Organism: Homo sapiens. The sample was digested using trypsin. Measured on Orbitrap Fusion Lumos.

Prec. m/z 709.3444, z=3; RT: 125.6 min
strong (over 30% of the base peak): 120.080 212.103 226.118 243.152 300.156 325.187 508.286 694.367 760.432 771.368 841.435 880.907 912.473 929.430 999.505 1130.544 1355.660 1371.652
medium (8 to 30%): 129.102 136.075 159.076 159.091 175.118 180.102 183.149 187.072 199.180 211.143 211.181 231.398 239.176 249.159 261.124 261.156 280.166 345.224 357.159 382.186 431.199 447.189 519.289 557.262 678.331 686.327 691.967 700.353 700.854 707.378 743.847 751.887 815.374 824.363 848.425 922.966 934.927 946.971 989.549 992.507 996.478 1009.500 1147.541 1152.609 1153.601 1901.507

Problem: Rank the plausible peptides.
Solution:
- GEIM(+15.99)PNIPQMSAFWYAVR (0.95)

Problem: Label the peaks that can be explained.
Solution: y1+ at 175.118 | y3+ at 345.224 | y4+ at 508.286 | y5+ at 694.367 | y6+ at 841.435 | y7+ at 912.473 | y8+ at 999.505 | y9+ at 1130.544 | y11+ at 1355.660 | y11++ at 678.331 | b2+ at 187.072 | b3+ at 300.156 | b4+ at 447.189 | b7+ at 771.368 | b9+ at 996.478 | y9-NH3++ at 557.262 | a2+ at 159.076 | IP-CO internal at 183.149 | IP internal at 211.143 | PN internal at 212.103 | PQ internal at 226.118 | PNI internal at 325.187 | PQM internal at 357.159 | imm. F at 120.080 | imm. Y at 136.075 | imm. W at 159.091

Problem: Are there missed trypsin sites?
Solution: Zero missed sites.